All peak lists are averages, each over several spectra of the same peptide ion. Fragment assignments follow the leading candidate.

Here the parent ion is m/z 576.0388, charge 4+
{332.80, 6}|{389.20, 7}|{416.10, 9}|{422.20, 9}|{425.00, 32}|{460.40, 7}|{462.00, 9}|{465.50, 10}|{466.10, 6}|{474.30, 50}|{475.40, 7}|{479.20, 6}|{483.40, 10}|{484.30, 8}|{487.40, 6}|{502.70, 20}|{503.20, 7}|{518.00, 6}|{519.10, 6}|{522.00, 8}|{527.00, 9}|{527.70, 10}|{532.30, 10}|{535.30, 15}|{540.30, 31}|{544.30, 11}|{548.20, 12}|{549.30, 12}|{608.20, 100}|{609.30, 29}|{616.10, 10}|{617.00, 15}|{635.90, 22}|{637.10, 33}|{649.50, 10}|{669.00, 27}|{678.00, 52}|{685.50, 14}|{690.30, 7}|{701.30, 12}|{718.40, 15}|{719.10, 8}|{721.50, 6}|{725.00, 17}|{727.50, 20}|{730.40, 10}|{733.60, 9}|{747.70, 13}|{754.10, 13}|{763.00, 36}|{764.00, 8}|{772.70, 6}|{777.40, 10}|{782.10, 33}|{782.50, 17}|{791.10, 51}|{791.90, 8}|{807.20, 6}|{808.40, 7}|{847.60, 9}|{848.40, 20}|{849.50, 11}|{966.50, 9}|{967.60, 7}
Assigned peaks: 422.20 y3 +DC[+57.0215]K, 608.20 y4 +W, 721.50 y5 +I, 808.40 y6 +S, 462.00 y7^2 +N, 535.30 y8^2 +F, 649.50 y10^2 +EV, 678.00 y11^2 +G, 727.50 y12^2 +V, 763.00 y13^2 +A, 466.10 b4, 332.80 b6^2 +TP, 777.40 b7 +I, 389.20 b7^2, 848.40 b8 +A, 425.00 b8^2, 474.30 b9^2 +V, 502.70 b10^2 +G, 617.00 b12^2 +EV, 690.30 b13^2 +F, 747.70 b14^2 +N, 791.10 b15^2 +S, 847.60 b16^2 +I, 782.10 b15-18^2, 609.30 y4 M+1, 849.50 b8 M+1
Suggested sequence: QHTVTPIAVGEVFNSIWDC[+57.0215]K (prob. 99%)
Intensity explained: 57% | Cleavages seen: 12 of 19 | Species: Escherichia coli

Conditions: Sample: Escherichia coli. Fragmentation type: CID. Expect fragment mass errors of up to 0.5 m/z.